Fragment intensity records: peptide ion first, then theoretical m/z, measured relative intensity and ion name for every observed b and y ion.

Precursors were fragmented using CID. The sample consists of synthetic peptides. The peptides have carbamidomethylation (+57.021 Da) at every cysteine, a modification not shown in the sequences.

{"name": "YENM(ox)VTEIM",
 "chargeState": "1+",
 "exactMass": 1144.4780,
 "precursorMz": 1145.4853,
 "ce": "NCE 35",
 "mz": [392.185, 407.156, 493.233, 554.192, 592.301, 653.260, 739.336, 754.308, 853.379, 883.350, 996.434],
 "int": [3, 17, 8, 50, 5, 144, 9, 66, 48, 366, 999],
 "label": ["y_3", "b_3", "y_4", "b_4", "y_5", "b_5", "y_6", "b_6", "y_7", "b_7", "b_8"]}

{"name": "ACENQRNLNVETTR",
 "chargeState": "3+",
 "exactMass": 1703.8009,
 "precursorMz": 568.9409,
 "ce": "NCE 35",
 "mz": [175.119, 189.111, 232.075, 253.632, 276.167, 303.166, 360.188, 361.118, 377.214, 380.164, 416.730, 437.185, 473.751, 475.161, 493.727, 506.257, 550.749, 551.802, 600.283, 603.219, 605.325, 615.831, 664.804, 672.853, 719.368, 737.374, 759.320, 765.852, 817.389, 832.452, 873.363, 946.495, 986.447, 1100.490, 1102.596, 1199.559],
 "int": [5, 1, 104, 2, 9, 13, 13, 43, 127, 18, 18, 81, 5, 21, 206, 511, 274, 136, 252, 24, 364, 62, 91, 285, 460, 999, 15, 1, 14, 31, 37, 20, 23, 10, 1, 2],
 "label": ["y_1", "y_3 2+", "b_2", "y_4 2+", "y_2", "y_5 2+", "y_6 2+", "b_3", "y_3", "b_6 2+", "y_7 2+", "b_7 2+", "y_8 2+", "b_4", "b_8 2+", "y_4", "b_9 2+", "y_9 2+", "b_10 2+", "b_5", "y_5", "y_10 2+", "b_11 2+", "y_11 2+", "y_6", "y_12 2+", "b_6", "b_13 2+", "y_13 2+", "y_7", "b_7", "y_8", "b_8", "b_9", "y_9", "b_10"]}

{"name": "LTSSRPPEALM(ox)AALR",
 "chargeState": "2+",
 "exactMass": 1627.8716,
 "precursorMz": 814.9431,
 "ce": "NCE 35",
 "mz": [288.203, 302.171, 359.240, 370.208, 381.221, 389.203, 430.277, 445.742, 470.248, 494.268, 542.795, 545.304, 577.313, 600.308, 635.827, 642.357, 664.361, 671.345, 690.397, 707.877, 727.887, 739.410, 758.401, 761.434, 868.452, 890.476, 939.489, 987.529, 1052.573, 1084.582, 1199.609, 1240.683, 1270.646, 1327.715, 1341.683, 1454.767, 1515.795],
 "int": [26, 6, 31, 3, 19, 34, 63, 11, 30, 35, 150, 724, 13, 68, 80, 39, 99, 134, 67, 111, 51, 92, 80, 531, 399, 31, 77, 58, 115, 999, 69, 16, 47, 4, 79, 198, 2],
 "label": ["y_2", "b_3", "y_3", "b_7 2+", "y_7 2+", "b_4", "y_4", "y_8 2+", "b_9 2+", "y_9 2+", "y_10 2+", "b_5", "y_5", "b_11 2+", "b_12 2+", "b_6", "y_12 2+", "b_13 2+", "y_6", "y_13 2+", "b_14 2+", "b_7", "y_14 2+", "y_7", "b_8", "y_8", "b_9", "y_9", "b_10", "y_10", "b_11", "y_11", "b_12", "y_12", "b_13", "b_14", "y_14"]}

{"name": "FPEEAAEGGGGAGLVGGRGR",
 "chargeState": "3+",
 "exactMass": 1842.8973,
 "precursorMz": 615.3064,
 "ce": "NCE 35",
 "mz": [175.119, 223.135, 232.140, 245.128, 251.646, 301.180, 374.171, 386.233, 388.242, 421.751, 445.263, 450.262, 478.773, 502.284, 503.214, 507.284, 535.794, 574.251, 600.316, 601.353, 635.834, 645.288, 671.353, 714.437, 735.874, 774.330, 800.395, 806.889, 831.352, 835.400, 842.495, 848.922, 888.373, 899.517, 945.395, 956.538, 1002.416, 1073.453, 1130.475, 1199.624, 1243.559, 1342.627, 1399.649, 1470.741],
 "int": [1, 3, 5, 70, 8, 10, 71, 15, 4, 8, 8, 20, 37, 35, 84, 133, 667, 90, 446, 36, 715, 42, 822, 2, 355, 58, 999, 13, 27, 10, 3, 203, 6, 5, 6, 1, 2, 2, 10, 1, 6, 2, 1, 1],
 "label": ["y_1", "y_4 2+", "y_2", "b_2", "y_5 2+", "y_6 2+", "b_3", "y_8 2+", "y_3", "y_9 2+", "y_4", "y_10 2+", "y_11 2+", "y_5", "b_4", "y_12 2+", "y_13 2+", "b_5", "y_14 2+", "y_6", "y_15 2+", "b_6", "y_16 2+", "y_7", "y_17 2+", "b_7", "y_18 2+", "b_18 2+", "b_8", "b_19 2+", "y_9", "y_19 2+", "b_9", "y_10", "b_10", "y_11", "b_11", "b_12", "b_13", "y_14", "b_14", "b_15", "b_16", "y_17"]}

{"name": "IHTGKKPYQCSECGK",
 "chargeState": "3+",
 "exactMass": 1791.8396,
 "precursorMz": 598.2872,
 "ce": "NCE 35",
 "mz": [204.134, 205.113, 247.107, 251.150, 269.161, 352.198, 364.165, 370.639, 381.735, 409.219, 434.668, 493.208, 516.200, 527.296, 537.314, 564.726, 580.240, 607.311, 628.774, 650.827, 665.409, 692.821, 715.348, 721.332, 740.270, 762.462, 771.856, 795.364, 823.874, 840.385, 868.329, 925.525, 1031.392, 1053.584, 1128.445, 1256.540],
 "int": [2, 3, 1, 178, 4, 27, 34, 2, 2, 1, 3, 5, 1, 8, 10, 38, 34, 2, 33, 6, 7, 7, 31, 220, 27, 3, 999, 14, 21, 12, 7, 2, 1, 1, 38, 7],
 "label": ["y_2", "b_4 2+", "y_4 2+", "b_2", "b_5 2+", "b_3", "y_3", "y_6 2+", "b_7 2+", "b_4", "y_7 2+", "y_4", "y_8 2+", "b_9 2+", "b_5", "y_9 2+", "y_5", "b_10 2+", "y_10 2+", "b_11 2+", "b_6", "y_11 2+", "b_12 2+", "y_12 2+", "y_6", "b_7", "y_13 2+", "b_13 2+", "b_14 2+", "y_14 2+", "y_7", "b_8", "y_8", "b_9", "y_9", "y_10"]}